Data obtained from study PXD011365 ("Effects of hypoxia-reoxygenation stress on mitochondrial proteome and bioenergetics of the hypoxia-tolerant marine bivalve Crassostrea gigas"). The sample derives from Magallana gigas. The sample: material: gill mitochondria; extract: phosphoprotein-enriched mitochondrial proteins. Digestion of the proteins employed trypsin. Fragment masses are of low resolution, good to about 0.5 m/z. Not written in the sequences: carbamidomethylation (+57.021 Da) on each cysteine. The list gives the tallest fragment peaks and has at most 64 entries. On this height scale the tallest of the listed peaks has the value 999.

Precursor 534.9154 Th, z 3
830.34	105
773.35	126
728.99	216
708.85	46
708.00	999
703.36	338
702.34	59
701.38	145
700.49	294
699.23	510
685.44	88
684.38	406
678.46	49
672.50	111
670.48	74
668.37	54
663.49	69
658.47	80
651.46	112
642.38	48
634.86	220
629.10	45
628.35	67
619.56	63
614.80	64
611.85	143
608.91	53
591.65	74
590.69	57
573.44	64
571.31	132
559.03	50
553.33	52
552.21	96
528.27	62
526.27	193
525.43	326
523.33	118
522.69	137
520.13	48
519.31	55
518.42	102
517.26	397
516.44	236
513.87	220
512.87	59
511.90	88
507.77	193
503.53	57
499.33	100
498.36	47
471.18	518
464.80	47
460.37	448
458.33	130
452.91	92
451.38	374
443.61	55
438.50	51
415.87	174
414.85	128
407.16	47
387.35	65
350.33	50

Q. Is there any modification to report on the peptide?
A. Affirmative: oxidation on M9.

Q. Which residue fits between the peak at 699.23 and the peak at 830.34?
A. The residue matching the gap of 131.11 is methionine (M), residue mass 131.04.

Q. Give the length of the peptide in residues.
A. Length: 13 residues.

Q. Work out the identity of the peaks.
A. {"y4": 552.21, "y5 +M(ox)": 699.23, "y6 +M": 830.34, "y6^2": 415.87, "y7^2 +A": 451.38, "y9^2 +ED": 573.44, "y10^2 +R": 651.46, "y11^2 +L": 708.00, "b4": 458.33, "b7^2 +EDA": 387.35, "b8^2 +M": 452.91, "b10^2 +M(ox)E": 590.69, "b11^2 +Y": 672.50, "b12^2 +L": 728.99, "b9-H2O^2": 517.26, "b7 or y12^2": 773.35}

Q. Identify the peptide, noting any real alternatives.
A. GMLREDAMM(ox)EYLK [95%]

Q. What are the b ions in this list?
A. b4, b7, b8, b10, b11 and b12.

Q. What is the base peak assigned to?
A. m/z 708.00 is due to y11^2, that is, the last 11 residues (LREDAMMEYLK), charge 2+.

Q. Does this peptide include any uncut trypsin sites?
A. 1 in total, after R4.